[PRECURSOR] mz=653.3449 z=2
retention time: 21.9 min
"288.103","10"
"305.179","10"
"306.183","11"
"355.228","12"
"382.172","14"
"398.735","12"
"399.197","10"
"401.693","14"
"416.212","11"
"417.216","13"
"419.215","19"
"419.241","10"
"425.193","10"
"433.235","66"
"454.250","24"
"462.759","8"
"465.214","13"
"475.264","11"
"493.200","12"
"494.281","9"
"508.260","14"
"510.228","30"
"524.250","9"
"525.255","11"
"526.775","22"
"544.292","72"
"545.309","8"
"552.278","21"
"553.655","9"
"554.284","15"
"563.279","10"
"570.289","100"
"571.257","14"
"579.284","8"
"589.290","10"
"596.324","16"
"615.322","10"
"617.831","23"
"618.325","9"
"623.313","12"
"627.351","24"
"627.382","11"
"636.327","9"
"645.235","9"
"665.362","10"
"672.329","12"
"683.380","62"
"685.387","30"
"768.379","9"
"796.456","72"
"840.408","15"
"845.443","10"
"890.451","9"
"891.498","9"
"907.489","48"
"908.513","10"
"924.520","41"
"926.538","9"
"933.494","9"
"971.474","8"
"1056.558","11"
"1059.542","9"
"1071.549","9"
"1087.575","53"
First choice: AFYQLIHQGTK
Posterior probability: 99%
PTMs: none
Formula: C61H92N16O16
Calculated monoisotopic mass: 1304.6877 Da
Precursor error: -9.5 ppm
Matched intensity: 58%
Bonds covered: 8 of 10
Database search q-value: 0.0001
Precursor neutral mass: 1304.675 Da
Specificity: one end was not made by the enzyme
Stretches of unproven order: G9-K11
Fragment annotation: 305.179 [y3 +GTK]; 433.235 [y4 +Q]; 570.289 [y5 +H]; 683.380 [y6 +I]; 796.456 [y7 +L]; 398.735 [y7²⁺]; 924.520 [y8 +Q]; 462.759 [y8²⁺]; 1087.575 [y9 +Y]; 544.292 [y9²⁺]; 617.831 [y10²⁺ +F]; 382.172 [b3 +AFY]; 510.228 [b4 +Q]; 623.313 [b5 +L]; 416.212 [y4-NH3]; 552.278 [y5-H2O]; 665.362 [y6-H2O]; 907.489 [y8-NH3]; 454.250 [y8-NH3²⁺]; 493.200 [b4-NH3]; 355.228 [internal QLI]

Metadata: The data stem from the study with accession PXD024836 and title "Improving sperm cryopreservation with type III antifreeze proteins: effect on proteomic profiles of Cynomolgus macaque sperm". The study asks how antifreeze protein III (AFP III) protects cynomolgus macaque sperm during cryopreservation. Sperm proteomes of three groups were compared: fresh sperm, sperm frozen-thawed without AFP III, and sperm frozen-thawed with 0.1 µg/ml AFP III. Conditions of this sample: organism: Macaca fascicularis; material: sperm. The enzyme used for digestion was trypsin. The data come from timsTOF Pro.